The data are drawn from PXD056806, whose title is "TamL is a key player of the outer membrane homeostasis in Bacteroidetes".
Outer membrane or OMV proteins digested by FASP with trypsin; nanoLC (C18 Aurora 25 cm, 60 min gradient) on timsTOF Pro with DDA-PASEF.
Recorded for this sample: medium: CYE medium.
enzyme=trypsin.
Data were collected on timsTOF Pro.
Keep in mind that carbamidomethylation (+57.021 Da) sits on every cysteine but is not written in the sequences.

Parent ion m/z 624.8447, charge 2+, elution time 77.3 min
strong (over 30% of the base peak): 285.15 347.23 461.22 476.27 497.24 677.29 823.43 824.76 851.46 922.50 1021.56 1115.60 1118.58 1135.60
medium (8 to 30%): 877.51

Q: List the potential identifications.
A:
1. INGLDIFESLK (secure, 99%)

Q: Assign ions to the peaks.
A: 285.15 (b3+), 347.23 (y3+), 476.27 (y4+), 851.46 (y7+), 1021.56 (y9+), 1118.58 (y10-NH3+), 1135.60 (y10+)

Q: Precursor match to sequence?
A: Error in ppm: -1.0 (calculated m/z 624.8454).

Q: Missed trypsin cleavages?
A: No missed sites.

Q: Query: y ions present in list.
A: y3, y4, y7, y9 and y10.

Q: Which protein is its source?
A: Uncharacterized protein (Fjoh_3584, A5FDW7), residues 37 to 47.